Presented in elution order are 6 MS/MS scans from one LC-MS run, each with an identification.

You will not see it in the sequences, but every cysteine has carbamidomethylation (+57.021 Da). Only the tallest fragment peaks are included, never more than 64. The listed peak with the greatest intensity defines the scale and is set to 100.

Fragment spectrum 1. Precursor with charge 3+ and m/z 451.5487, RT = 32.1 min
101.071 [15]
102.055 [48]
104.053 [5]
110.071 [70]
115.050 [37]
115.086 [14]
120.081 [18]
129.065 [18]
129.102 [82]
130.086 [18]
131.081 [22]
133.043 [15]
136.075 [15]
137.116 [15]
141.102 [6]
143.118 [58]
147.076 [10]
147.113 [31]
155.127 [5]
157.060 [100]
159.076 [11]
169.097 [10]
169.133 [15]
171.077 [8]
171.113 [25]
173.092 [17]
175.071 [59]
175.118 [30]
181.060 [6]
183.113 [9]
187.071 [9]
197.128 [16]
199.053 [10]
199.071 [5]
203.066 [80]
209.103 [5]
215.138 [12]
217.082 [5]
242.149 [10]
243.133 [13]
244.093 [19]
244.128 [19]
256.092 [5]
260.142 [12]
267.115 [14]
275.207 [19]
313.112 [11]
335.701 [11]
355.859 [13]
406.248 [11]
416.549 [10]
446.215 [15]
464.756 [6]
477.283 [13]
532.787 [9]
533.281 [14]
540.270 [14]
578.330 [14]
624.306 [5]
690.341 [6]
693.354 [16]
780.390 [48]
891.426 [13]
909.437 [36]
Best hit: SDAGLESDTAMKK [confident]
Fragment matches:
101.071 [15] ?
102.055 [48] E immonium
104.053 [5] M immonium
110.071 [70] ?
115.050 [37] ?
115.086 [14] ?
120.081 [18] ?
129.065 [18] ?
129.102 [82] y1-18
130.086 [18] y1-17
131.081 [22] ?
133.043 [15] ?
136.075 [15] ?
137.116 [15] ?
141.102 [6] ?
143.118 [58] ?
147.076 [10] ?
147.113 [31] y1
155.127 [5] ?
157.060 [100] ?
159.076 [11] ?
169.097 [10] ?
169.133 [15] ?
171.077 [8] ?
171.113 [25] ?
173.092 [17] ?
175.071 [59] a2
175.118 [30] ?
181.060 [6] ?
183.113 [9] ?
187.071 [9] ?
197.128 [16] ?
199.053 [10] ?
199.071 [5] ?
203.066 [80] b2
209.103 [5] ?
215.138 [12] ?
217.082 [5] ?
242.149 [10] internal AGL
243.133 [13] ?
244.093 [19] internal DAG
244.128 [19] ?
256.092 [5] b3-18
260.142 [12] ?
267.115 [14] ?
275.207 [19] y2
313.112 [11] b4-18
335.701 [11] ?
355.859 [13] ?
406.248 [11] y3
416.549 [10] ?
446.215 [15] y8-18^2
464.756 [6] ?
477.283 [13] y4
532.787 [9] ?
533.281 [14] ?
540.270 [14] y10^2
578.330 [14] y5
624.306 [5] y12-18^2
690.341 [6] ?
693.354 [16] y6
780.390 [48] y7
891.426 [13] y8-18
909.437 [36] y8

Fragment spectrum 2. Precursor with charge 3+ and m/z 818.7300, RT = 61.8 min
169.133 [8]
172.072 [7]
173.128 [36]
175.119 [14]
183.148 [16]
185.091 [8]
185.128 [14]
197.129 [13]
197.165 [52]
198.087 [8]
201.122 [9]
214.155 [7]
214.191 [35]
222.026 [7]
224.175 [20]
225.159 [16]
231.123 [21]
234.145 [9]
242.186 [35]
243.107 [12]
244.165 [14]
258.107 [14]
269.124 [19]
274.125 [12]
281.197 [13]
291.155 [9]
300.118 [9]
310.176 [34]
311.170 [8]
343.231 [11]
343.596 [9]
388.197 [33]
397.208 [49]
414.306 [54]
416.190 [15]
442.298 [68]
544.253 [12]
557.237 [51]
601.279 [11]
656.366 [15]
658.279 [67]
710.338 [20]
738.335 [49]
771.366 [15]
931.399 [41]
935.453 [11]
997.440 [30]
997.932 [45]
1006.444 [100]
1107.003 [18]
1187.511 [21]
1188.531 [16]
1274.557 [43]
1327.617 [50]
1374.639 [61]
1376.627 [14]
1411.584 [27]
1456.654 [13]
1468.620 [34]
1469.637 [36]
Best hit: KITVPGNFQGHSGAQCITCSYK picked at isotope +1 [probable]
Fragment matches:
169.133 [8] internal VP-28
172.072 [7] internal GN
173.128 [36] internal TV-28
175.119 [14] ?
183.148 [16] ?
185.091 [8] ?
185.128 [14] ?
197.129 [13] internal VP
197.165 [52] ?
198.087 [8] ?
201.122 [9] internal TV
214.155 [7] ?
214.191 [35] a2
222.026 [7] ?
224.175 [20] b2-18
225.159 [16] b2-17
231.123 [21] ?
234.145 [9] ?
242.186 [35] b2
243.107 [12] ?
244.165 [14] ?
258.107 [14] ?
269.124 [19] internal PGN
274.125 [12] ?
281.197 [13] ?
291.155 [9] ?
300.118 [9] ?
310.176 [34] y2
311.170 [8] ?
343.231 [11] b3
343.596 [9] ?
388.197 [33] ?
397.208 [49] y3
414.306 [54] a4
416.190 [15] internal PGNF
442.298 [68] b4
544.253 [12] internal PGNFQ
557.237 [51] y4
601.279 [11] ?
656.366 [15] ?
658.279 [67] y5
710.338 [20] ?
738.335 [49] ?
771.366 [15] y6
931.399 [41] y7
935.453 [11] ?
997.440 [30] y18-18^2
997.932 [45] y18-17^2
1006.444 [100] y18^2
1107.003 [18] ?
1187.511 [21] y10
1188.531 [16] ?
1274.557 [43] y11
1327.617 [50] ?
1374.639 [61] ?
1376.627 [14] ?
1411.584 [27] y12
1456.654 [13] ?
1468.620 [34] y13
1469.637 [36] ?

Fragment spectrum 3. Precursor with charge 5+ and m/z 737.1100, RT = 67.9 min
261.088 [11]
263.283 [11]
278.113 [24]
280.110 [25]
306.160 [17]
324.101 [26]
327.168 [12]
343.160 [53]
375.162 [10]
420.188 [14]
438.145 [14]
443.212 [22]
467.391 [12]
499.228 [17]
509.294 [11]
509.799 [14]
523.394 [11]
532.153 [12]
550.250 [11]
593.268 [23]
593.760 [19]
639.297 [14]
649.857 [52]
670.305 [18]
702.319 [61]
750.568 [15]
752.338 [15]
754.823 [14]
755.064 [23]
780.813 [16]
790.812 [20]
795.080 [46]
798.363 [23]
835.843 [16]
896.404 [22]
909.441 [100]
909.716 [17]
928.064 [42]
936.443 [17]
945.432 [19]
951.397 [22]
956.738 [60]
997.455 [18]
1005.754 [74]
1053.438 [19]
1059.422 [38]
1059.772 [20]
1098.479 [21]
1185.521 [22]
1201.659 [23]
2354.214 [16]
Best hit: DLNYCFSGMSDHRYGDGGSTFQSTTGHCVHMR picked at isotope +1 [probable]
Fragment matches:
261.088 [11] ?
263.283 [11] ?
278.113 [24] ?
280.110 [25] ?
306.160 [17] y2
324.101 [26] ?
327.168 [12] ?
343.160 [53] b3
375.162 [10] ?
420.188 [14] y6^2
438.145 [14] internal NYC
443.212 [22] y3
467.391 [12] ?
499.228 [17] y8^2
509.294 [11] ?
509.799 [14] ?
523.394 [11] ?
532.153 [12] ?
550.250 [11] y14^3
593.268 [23] y10^2
593.760 [19] ?
639.297 [14] ?
649.857 [52] ?
670.305 [18] ?
702.319 [61] y5
750.568 [15] ?
752.338 [15] ?
754.823 [14] ?
755.064 [23] ?
780.813 [16] ?
790.812 [20] ?
795.080 [46] ?
798.363 [23] ?
835.843 [16] ?
896.404 [22] y7
909.441 [100] ?
909.716 [17] ?
928.064 [42] ?
936.443 [17] ?
945.432 [19] ?
951.397 [22] ?
956.738 [60] y26^3
997.455 [18] y8
1005.754 [74] y27^3
1053.438 [19] ?
1059.422 [38] ?
1059.772 [20] ?
1098.479 [21] y9
1185.521 [22] y10
1201.659 [23] ?
2354.214 [16] ?

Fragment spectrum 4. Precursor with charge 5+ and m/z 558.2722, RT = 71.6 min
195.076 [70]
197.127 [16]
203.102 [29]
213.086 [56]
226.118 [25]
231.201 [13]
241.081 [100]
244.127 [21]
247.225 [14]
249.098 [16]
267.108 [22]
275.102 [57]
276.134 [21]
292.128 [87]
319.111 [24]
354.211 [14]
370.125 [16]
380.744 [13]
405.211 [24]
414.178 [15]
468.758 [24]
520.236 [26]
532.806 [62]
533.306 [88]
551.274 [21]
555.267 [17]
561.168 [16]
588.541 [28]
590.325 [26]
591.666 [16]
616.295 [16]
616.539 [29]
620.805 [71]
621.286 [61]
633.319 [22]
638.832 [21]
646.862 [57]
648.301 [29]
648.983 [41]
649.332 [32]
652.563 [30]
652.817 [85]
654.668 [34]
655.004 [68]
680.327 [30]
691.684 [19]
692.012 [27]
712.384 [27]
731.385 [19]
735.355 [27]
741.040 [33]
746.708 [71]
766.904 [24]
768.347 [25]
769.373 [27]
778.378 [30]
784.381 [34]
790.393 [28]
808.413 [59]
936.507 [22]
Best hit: YQEEFEHFQQELDKKKEEFQK [confident]
Fragment matches:
195.076 [70] ?
197.127 [16] ?
203.102 [29] ?
213.086 [56] ?
226.118 [25] ?
231.201 [13] ?
241.081 [100] ?
244.127 [21] ?
247.225 [14] ?
249.098 [16] ?
267.108 [22] ?
275.102 [57] b2-17
276.134 [21] ?
292.128 [87] b2
319.111 [24] ?
354.211 [14] ?
370.125 [16] ?
380.744 [13] ?
405.211 [24] y3-17
414.178 [15] internal FEH
468.758 [24] y7^2
520.236 [26] ?
532.806 [62] y8^2
533.306 [88] ?
551.274 [21] y4
555.267 [17] ?
561.168 [16] ?
588.541 [28] ?
590.325 [26] y9^2
591.666 [16] ?
616.295 [16] ?
616.539 [29] ?
620.805 [71] ?
621.286 [61] ?
633.319 [22] ?
638.832 [21] ?
646.862 [57] y10^2
648.301 [29] ?
648.983 [41] ?
649.332 [32] ?
652.563 [30] ?
652.817 [85] ?
654.668 [34] y15^3
655.004 [68] y15^3 13C
680.327 [30] y5
691.684 [19] ?
692.012 [27] ?
712.384 [27] ?
731.385 [19] ?
735.355 [27] ?
741.040 [33] ?
746.708 [71] y17^3
766.904 [24] y12-17^2
768.347 [25] ?
769.373 [27] ?
778.378 [30] ?
784.381 [34] ?
790.393 [28] ?
808.413 [59] y6
936.507 [22] y7

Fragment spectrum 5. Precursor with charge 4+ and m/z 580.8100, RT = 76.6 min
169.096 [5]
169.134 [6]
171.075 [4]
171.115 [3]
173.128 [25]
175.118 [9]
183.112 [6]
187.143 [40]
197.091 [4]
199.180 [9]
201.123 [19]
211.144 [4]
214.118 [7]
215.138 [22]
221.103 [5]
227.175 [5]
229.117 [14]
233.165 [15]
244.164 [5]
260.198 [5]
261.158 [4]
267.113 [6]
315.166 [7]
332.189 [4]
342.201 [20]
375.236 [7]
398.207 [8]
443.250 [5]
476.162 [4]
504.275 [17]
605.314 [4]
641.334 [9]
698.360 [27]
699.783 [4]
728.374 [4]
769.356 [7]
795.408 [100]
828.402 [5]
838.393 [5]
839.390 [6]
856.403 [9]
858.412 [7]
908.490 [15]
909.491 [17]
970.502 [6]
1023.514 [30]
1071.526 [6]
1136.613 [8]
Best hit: VNNNRGNSLTLIDLPGHESLR picked at isotope +1 [probable]
Fragment matches:
169.096 [5] ?
169.134 [6] ?
171.075 [4] ?
171.115 [3] ?
173.128 [25] internal SL-28
175.118 [9] y1
183.112 [6] internal SL-18
187.143 [40] internal LT-28
197.091 [4] b2-17
199.180 [9] internal LI-28
201.123 [19] internal SL
211.144 [4] internal LP
214.118 [7] b2
215.138 [22] internal LT
221.103 [5] ?
227.175 [5] internal LI
229.117 [14] internal ID
233.165 [15] ?
244.164 [5] ?
260.198 [5] ?
261.158 [4] ?
267.113 [6] ?
315.166 [7] internal NSL
332.189 [4] ?
342.201 [20] internal LID
375.236 [7] y3
398.207 [8] y7^2
443.250 [5] internal TLID
476.162 [4] ?
504.275 [17] y4
605.314 [4] ?
641.334 [9] y5
698.360 [27] y6
699.783 [4] ?
728.374 [4] ?
769.356 [7] b7
795.408 [100] y7
828.402 [5] a8
838.393 [5] b8-18
839.390 [6] b8-18 13C
856.403 [9] b8
858.412 [7] ?
908.490 [15] y8
909.491 [17] y8 13C
970.502 [6] ?
1023.514 [30] y9
1071.526 [6] ?
1136.613 [8] y10

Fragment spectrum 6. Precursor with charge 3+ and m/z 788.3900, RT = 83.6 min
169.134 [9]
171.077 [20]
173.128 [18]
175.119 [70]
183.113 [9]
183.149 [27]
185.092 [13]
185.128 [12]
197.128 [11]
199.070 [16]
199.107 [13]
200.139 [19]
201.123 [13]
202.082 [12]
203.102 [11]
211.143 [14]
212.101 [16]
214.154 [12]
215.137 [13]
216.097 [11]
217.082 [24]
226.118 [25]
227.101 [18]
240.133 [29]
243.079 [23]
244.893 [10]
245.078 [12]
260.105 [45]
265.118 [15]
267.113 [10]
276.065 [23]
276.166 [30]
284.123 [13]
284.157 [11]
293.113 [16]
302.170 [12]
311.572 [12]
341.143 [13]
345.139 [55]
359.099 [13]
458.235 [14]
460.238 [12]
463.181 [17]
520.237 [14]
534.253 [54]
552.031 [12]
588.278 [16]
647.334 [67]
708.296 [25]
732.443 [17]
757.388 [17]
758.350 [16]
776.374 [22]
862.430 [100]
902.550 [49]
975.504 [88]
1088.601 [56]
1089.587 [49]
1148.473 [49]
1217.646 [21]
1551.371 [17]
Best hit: VCDTLQGENKELLSQLEETR picked at isotope +1 [probable]
Fragment matches:
169.134 [9] ?
171.077 [20] ?
173.128 [18] ?
175.119 [70] y1
183.113 [9] ?
183.149 [27] ?
185.092 [13] ?
185.128 [12] ?
197.128 [11] ?
199.070 [16] ?
199.107 [13] ?
200.139 [19] ?
201.123 [13] ?
202.082 [12] ?
203.102 [11] ?
211.143 [14] ?
212.101 [16] ?
214.154 [12] ?
215.137 [13] ?
216.097 [11] ?
217.082 [24] ?
226.118 [25] ?
227.101 [18] ?
240.133 [29] ?
243.079 [23] ?
244.893 [10] ?
245.078 [12] ?
260.105 [45] b2
265.118 [15] ?
267.113 [10] ?
276.065 [23] ?
276.166 [30] y2
284.123 [13] ?
284.157 [11] ?
293.113 [16] ?
302.170 [12] ?
311.572 [12] ?
341.143 [13] ?
345.139 [55] ?
359.099 [13] ?
458.235 [14] ?
460.238 [12] ?
463.181 [17] ?
520.237 [14] ?
534.253 [54] y4
552.031 [12] ?
588.278 [16] ?
647.334 [67] y5
708.296 [25] ?
732.443 [17] ?
757.388 [17] y6-18
758.350 [16] ?
776.374 [22] ?
862.430 [100] y7
902.550 [49] ?
975.504 [88] y8
1088.601 [56] y9
1089.587 [49] ?
1148.473 [49] ?
1217.646 [21] y10
1551.371 [17] ?

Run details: Sample source (organism): Homo sapiens. Recorded for this sample: material: cultured cells; fraction: HILIC fraction 13. Digestion enzyme: trypsin. For these spectra the fragmentation method was HCD.